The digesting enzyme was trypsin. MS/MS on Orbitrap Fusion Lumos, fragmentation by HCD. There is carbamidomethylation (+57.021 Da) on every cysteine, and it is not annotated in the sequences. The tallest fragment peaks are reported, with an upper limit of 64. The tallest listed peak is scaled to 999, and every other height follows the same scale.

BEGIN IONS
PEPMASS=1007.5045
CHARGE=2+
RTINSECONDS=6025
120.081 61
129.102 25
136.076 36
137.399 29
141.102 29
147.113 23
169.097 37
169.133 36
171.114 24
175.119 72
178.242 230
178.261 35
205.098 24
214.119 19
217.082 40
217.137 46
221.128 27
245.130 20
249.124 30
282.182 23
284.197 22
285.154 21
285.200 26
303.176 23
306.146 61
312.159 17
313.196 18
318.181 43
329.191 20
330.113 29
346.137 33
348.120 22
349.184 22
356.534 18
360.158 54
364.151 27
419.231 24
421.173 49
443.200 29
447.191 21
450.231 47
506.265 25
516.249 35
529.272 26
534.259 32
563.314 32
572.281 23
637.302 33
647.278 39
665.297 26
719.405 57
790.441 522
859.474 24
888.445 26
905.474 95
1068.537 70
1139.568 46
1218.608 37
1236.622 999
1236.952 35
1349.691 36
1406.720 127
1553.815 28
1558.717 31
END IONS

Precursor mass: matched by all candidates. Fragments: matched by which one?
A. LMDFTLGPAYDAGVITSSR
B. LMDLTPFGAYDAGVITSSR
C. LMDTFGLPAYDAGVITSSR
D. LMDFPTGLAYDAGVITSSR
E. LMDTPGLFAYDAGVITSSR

Answer: C
b and y ions that find a matching peak: 13 for A, 11 for B, 15 for C, 11 for D and 12 for E.

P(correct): 99%
Explained peaks: y1 at 175.119 | y3 at 349.184 | y4 at 450.231 | y5 at 563.314 | y7 at 719.405 | y8 at 790.441 | y9 at 905.474 | y10 at 1068.537 | y11 at 1139.568 | y12 at 1236.622 | y13 at 1349.691 | y14 at 1406.720 | b2 at 245.130 | b3 at 360.158 | b6 at 665.297 | y9-NH3 at 888.445 | y12-H2O at 1218.608 | b4-H2O at 443.200 | b6-H2O at 647.278 | a2 at 217.137 | a6 at 637.302 | int(PA-CO) at 141.102 | int(PA) at 169.097 | int(GL) at 171.114 | int(FG) at 205.098 | int(DT) at 217.082 | int(TF-CO) at 221.128 | int(TF) at 249.124 | int(LPA) at 282.182 | int(TFG) at 306.146 | int(FGL) at 318.181 | int(MDT-H2O) at 330.113 | int(DTF-H2O) at 346.137 | int(MDT) at 348.120 | int(DTF) at 364.151 | int(TFGL) at 419.231 | int(DTFG) at 421.173 | F immonium at 120.081 | Y immonium at 136.076